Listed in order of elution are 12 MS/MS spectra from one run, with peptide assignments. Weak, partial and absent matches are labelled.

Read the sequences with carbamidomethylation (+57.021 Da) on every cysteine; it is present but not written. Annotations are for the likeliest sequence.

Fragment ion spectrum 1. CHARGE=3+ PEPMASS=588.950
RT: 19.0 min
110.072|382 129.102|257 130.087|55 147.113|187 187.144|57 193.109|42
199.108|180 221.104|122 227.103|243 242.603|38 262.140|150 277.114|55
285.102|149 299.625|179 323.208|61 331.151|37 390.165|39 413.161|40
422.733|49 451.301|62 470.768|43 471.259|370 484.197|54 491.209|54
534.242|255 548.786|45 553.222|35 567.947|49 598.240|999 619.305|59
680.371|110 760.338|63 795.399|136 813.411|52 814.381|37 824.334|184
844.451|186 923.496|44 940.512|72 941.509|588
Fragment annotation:
  147.113 y1 +K
  262.140 y2 +D
  491.209 y4 +NN[Deamidated]
  619.305 y5 +K
  844.451 y7 +PK
  422.733 y7++
  941.509 y8 +P
  471.259 y8++
  814.381 y14++
  285.102 b2 +HM[Oxidation]
  413.161 b3 +Q
  484.197 b4 +A
  242.603 b4++
  598.240 b5 +N
  299.625 b5++
  824.334 b7 +PE
  129.102 y1-H2O
  130.087 y1-NH3
  923.496 y8-H2O
  221.104 b2-CH4SO
  534.242 b5-CH4SO
  760.338 b7-CH4SO
  199.108 int PE-CO
  227.103 int PE
  323.208 int PPK
  451.301 int PPKK
  680.371 int PPKKNN[Deamidated]
  110.072 imm. H
Likeliest peptide: HM[Oxidation]QANPEPPKKNN[Deamidated]DK (0.75); else HM[Oxidation]QANPEPPKKN[Deamidated]NDK (0.20)
Localization is not certain.

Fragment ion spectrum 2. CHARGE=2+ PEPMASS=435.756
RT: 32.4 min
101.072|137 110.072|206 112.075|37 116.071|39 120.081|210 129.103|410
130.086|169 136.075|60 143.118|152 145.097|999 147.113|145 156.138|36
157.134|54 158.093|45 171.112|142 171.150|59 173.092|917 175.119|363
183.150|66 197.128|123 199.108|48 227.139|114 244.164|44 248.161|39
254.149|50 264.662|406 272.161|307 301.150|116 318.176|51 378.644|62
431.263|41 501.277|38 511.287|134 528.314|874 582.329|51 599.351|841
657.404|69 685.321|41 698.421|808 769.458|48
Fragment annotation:
  175.119 y1 +R
  318.176 y2 +E[Methyl]
  431.263 y3 +I
  528.314 y4 +P
  264.662 y4++
  599.351 y5 +A
  698.421 y6 +V
  769.458 y7 +A
  173.092 b2 +TA
  272.161 b3 +V
  158.093 y1-NH3
  301.150 y2-NH3
  511.287 y4-NH3
  582.329 y5-NH3
  254.149 b3-H2O
  145.097 a2
  244.164 a3
  143.118 int AV-CO
  171.112 int AV
Likeliest peptide: TAVAPIE[Methyl]R (0.90)
Calculated mass: 869.4971 Da
Matched intensity: 75%
Cleavages seen: 7 of 7

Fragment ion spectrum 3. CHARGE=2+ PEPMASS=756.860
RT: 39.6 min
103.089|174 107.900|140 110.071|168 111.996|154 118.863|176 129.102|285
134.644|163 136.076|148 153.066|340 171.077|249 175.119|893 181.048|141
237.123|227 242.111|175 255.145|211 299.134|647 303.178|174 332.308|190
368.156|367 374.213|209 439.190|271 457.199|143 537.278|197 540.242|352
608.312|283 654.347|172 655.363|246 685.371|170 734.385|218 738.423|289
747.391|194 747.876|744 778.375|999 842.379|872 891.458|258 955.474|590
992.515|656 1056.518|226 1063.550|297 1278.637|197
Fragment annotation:
  175.119 y1 +R
  303.178 y3 +GA
  374.213 y4 +A
  537.278 y5 +Y
  608.312 y6 +A
  842.379 y8 +SM[Oxidation]
  955.474 y9 +L
  1056.518 y10 +T
  171.077 b2 +[Acetyl]-AG
  242.111 b3 +A
  299.134 b4 +G
  457.199 b6 +SA
  992.515 y10-CH4SO
  1063.550 y11-CH4SO
  1278.637 y14-CH4SO
  153.066 b2-H2O
  368.156 b5-H2O
  439.190 b6-H2O
  540.242 b7-H2O
  136.076 imm. Y
Likeliest peptide: [Acetyl]-AGAGSATLSM[Oxidation]AYAGAR (0.90)
Calculated mass: 1511.7038 Da
Matched intensity: 58%
Cleavages seen: 11 of 15

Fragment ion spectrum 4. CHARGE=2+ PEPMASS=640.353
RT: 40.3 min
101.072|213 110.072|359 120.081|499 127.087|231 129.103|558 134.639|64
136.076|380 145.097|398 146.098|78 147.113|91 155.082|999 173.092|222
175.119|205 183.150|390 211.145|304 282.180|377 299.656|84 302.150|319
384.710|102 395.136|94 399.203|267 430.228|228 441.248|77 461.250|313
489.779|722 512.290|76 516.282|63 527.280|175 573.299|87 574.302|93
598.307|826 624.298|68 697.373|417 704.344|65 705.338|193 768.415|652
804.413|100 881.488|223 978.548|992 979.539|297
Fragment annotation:
  175.119 y1 +R
  461.250 y5
  598.307 y6 +H
  299.656 y6++
  697.373 y7 +V
  768.415 y8 +A
  384.710 y8++
  881.488 y9 +L
  441.248 y9++
  978.548 y10 +P
  489.779 y10++
  155.082 b2 +[Delta:H(2)C(2)]-AG
  302.150 b3 +F
  399.203 b4 +P
  512.290 b5 +L
  127.087 a2
  183.150 int PL-CO
  211.145 int PL
  282.180 int PLA
  110.072 imm. H
  120.081 imm. F
Likeliest peptide: [Delta:H(2)C(2)]-AGFPLAVHSGAAR (0.80); else something unlisted (0.20)

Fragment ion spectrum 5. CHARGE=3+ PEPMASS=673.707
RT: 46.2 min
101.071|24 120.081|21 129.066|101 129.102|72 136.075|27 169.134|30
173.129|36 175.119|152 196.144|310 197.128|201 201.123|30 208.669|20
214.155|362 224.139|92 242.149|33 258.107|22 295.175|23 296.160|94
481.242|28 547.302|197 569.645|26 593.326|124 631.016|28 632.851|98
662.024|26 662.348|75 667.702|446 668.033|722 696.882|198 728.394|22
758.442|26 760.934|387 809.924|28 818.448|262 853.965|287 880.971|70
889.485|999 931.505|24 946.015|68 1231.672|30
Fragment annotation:
  175.119 y1 +R
  547.302 y4 +CIV
  931.505 y8
  632.851 y10++ +YK[Trimethyl]
  696.882 y11++ +Q
  760.934 y12++ +K
  818.448 y13++ +D
  853.965 y14++ +A
  569.645 y14+++
  889.485 y15++ +A
  593.326 y15+++
  631.016 y16+++ +I
  242.149 b2 +QI
  880.971 y15-NH3++
  224.139 b2-H2O
  295.175 b3-H2O
  296.160 b3-NH3
  481.242 b5-H2O
  728.394 b13-NH3++
  101.071 a1
  214.155 a2
  667.702 p-H2O+++
  668.033 p-NH3+++
  258.107 int AAD
  136.075 imm. Y
Likeliest peptide: QIAADKQYK[Trimethyl]GIVDCIVR (0.85); else something unlisted (0.15)
Calculated mass: 2018.0983 Da
Matched intensity: 82%
Cleavages seen: 10 of 16

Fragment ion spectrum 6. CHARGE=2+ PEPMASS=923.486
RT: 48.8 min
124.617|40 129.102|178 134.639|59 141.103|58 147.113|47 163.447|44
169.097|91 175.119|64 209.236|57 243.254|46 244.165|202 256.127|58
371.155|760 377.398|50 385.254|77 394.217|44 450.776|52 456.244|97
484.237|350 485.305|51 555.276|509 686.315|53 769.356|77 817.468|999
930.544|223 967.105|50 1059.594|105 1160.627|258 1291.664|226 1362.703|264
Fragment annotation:
  175.119 y1 +R
  385.254 y3 +PI
  817.468 y7
  930.544 y8 +L
  1059.594 y9 +E
  1160.627 y10 +T
  1291.664 y11 +M
  1362.703 y12 +A
  169.097 b2 +[Delta:H(2)C(2)]-AA
  256.127 b3 +S
  371.155 b4 +D
  484.237 b5 +I
  555.276 b6 +A
  686.315 b7 +M
  769.356 b8-H2O
  141.103 a2
  456.244 a5
Likeliest peptide: [Delta:H(2)C(2)]-AASDIAMTELPPTHPIR (0.90)
Calculated mass: 1844.9455 Da
Matched intensity: 82%
Cleavages seen: 11 of 16

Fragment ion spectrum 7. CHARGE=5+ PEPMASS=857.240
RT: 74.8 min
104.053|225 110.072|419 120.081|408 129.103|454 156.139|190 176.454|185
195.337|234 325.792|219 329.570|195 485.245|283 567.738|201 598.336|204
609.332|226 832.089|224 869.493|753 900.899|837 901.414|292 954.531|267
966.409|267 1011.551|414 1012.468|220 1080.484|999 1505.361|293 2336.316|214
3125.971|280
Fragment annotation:
  485.245 y4
  598.336 y5 +L
  869.493 y15++
  954.531 y17++ +GL
  1011.551 y18++ +N
  900.899 b16++
  1080.484 b19++ +MLD
  129.103 y1-H2O
  104.053 imm. M
  110.072 imm. H
  120.081 imm. F
Likeliest peptide: EKNQPEVDMSDRGISNMLDVNGLFTLSHITQLVLSHNK via the M+2 peak (0.50); else EKNQPEVDMSDRGISNMLDVN[Deamidated]GLFTLSHITQLVLSHNK via the M+1 peak (0.05); else something unlisted (0.45)
A deamidated peptide is hard to tell from a heavier isotope of the unmodified one.

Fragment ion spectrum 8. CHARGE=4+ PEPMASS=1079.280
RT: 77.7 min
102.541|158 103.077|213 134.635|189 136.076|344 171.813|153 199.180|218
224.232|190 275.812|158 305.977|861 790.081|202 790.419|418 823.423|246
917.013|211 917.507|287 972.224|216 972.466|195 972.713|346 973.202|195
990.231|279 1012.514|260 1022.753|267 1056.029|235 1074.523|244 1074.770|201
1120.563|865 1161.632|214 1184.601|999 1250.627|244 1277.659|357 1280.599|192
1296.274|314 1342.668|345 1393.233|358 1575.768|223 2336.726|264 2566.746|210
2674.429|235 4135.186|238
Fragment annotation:
  1161.632 y9
  917.013 y15++
  1056.029 y17++ +YD
  1120.563 y18++ +E
  1184.601 y19++ +K
  790.081 y19+++
  1277.659 y21++ +SV
  199.180 a2
  1074.523 p-NH3++++
  136.076 imm. Y
  790.419 y19+++ M+1
  917.507 y15++ M+1
  1074.770 p-NH3++++ M+1
Likeliest peptide: LLEAHEEQNVDSYTESVKEYDSISRLDQWLTTMLLR via the M+2 peak (0.30); else LLEAHEEQN[Deamidated]VDSYTESVKEYDSISRLDQWLTTMLLR via the M+1 peak (0.25); else LLEAHEEQ[Deamidated]NVDSYTESVKEYDSISRLDQWLTTMLLR via the M+1 peak (0.05); else something unlisted (0.40)
A deamidated peptide is hard to tell from a heavier isotope of the unmodified one.

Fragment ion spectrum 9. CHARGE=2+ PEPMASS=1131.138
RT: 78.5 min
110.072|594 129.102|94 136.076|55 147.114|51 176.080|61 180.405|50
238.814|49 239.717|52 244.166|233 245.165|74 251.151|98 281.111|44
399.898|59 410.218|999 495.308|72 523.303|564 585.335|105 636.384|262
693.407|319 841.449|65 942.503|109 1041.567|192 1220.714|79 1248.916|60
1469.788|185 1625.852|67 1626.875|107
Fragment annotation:
  147.114 y1 +K
  244.166 y2 +P
  585.335 y6
  841.449 y9 +NAA
  942.503 y10 +T
  1041.567 y11 +V
  1469.788 y15
  410.218 b3 +[Delta:H(2)C(2)]-VFH
  523.303 b4 +L
  636.384 b5 +L
  693.407 b6 +G
  1220.714 b11
  129.102 y1-H2O
  245.165 a2
  495.308 a4
  251.151 int HL
  110.072 imm. H
Likeliest peptide: [Delta:H(2)C(2)]-VFHLLGVDTLVVTNAAGGLNPK (0.90)
Calculated mass: 2260.2580 Da
Matched intensity: 87%
Cleavages seen: 11 of 21

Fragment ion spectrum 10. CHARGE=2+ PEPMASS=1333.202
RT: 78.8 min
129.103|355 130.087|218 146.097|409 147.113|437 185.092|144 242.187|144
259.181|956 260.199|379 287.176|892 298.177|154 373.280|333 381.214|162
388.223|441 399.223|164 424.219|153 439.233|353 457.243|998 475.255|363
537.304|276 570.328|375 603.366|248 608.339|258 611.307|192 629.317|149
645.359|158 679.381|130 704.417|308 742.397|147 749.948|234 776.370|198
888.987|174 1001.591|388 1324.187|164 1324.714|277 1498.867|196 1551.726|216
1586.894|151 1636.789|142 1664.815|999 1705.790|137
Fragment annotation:
  147.113 y1 +K
  260.199 y2 +L
  373.280 y3 +I
  603.366 y5 +TE
  704.417 y6 +T
  1001.591 y9 +PSI
  1498.867 y13
  749.948 y13++
  888.987 y15++ +YD
  287.176 b2 +[Delta:H(2)C(2)]-IF
  388.223 b3 +T
  475.255 b4 +S
  645.359 b6 +IG
  1551.726 b13
  776.370 b13++
  1664.815 b14 +L
  129.103 y1-H2O
  130.087 y1-NH3
  242.187 y2-H2O
  457.243 b4-H2O
  570.328 b5-H2O
  259.181 a2
  1324.187 p-H2O++
  185.092 int PS
  298.177 int LPS
  399.223 int PSIT
  629.317 int PSITTE
Likeliest peptide: [Delta:H(2)C(2)]-IFTSIGEDYDERVLPSITTEILK (0.90)
Calculated mass: 2664.3898 Da
Matched intensity: 78%
Cleavages seen: 13 of 22

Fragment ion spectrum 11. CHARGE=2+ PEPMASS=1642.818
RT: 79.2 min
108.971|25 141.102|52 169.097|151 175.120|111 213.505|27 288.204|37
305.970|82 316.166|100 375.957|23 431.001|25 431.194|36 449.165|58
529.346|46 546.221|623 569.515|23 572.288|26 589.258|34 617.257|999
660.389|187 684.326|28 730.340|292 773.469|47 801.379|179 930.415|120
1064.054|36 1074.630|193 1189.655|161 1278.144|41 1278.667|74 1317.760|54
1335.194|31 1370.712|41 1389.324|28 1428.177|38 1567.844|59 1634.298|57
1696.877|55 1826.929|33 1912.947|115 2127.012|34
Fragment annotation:
  175.120 y1 +R
  288.204 y2 +L
  529.346 y4 +QL
  660.389 y5 +M
  773.469 y6 +I
  1074.630 y9 +STL
  1189.655 y10 +D
  1317.760 y11 +K
  1567.844 y13 +SY
  1696.877 y14 +E
  1912.947 y16 +SE
  1064.054 y18++ +TL
  1278.144 y22++
  169.097 b2 +[Delta:H(2)C(2)]-AA
  316.166 b3 +F
  431.194 b4 +D
  546.221 b5 +D
  617.257 b6 +A
  730.340 b7 +I
  801.379 b8 +A
  930.415 b9 +E
  141.102 a2
  589.258 a6
  1634.298 p-NH3++
  449.165 int AFDD
Likeliest peptide: [Delta:H(2)C(2)]-AAFDDAIAELDTLSEESYKDSTLIMQLLR (0.90)
Calculated mass: 3283.6170 Da
Matched intensity: 88%
Cleavages seen: 20 of 28

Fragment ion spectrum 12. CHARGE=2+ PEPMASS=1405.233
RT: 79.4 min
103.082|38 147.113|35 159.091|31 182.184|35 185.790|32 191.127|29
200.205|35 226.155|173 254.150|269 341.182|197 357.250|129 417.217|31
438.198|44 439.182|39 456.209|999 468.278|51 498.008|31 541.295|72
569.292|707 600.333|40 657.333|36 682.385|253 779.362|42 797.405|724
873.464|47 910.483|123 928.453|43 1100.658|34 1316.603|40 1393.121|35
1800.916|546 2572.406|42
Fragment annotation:
  147.113 y1 +K
  357.250 y3 +PL
  600.333 y5 +DQ
  873.464 y8 +SSV
  1800.916 y16
  254.150 b2 +[Delta:H(2)C(2)]-NL
  341.182 b3 +S
  456.209 b4 +D
  569.292 b5 +L
  682.385 b6 +I
  797.405 b7 +D
  910.483 b8 +L
  468.278 y4-NH3
  438.198 b4-H2O
  439.182 b4-NH3
  226.155 a2
  541.295 a5
Likeliest peptide: [Delta:H(2)C(2)]-NLSDLIDLVPSLCEDLLSSVDQPLK (0.90)
Calculated mass: 2808.4467 Da
Matched intensity: 89%
Cleavages seen: 12 of 24

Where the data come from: Organism of origin: Homo sapiens. Recorded for this sample: run type: fraction series; material: kidney cortex biopsy, pooled; fraction: gel slice 17. The proteins underwent trypsin digestion. The mass spectrometer was Q Exactive HF.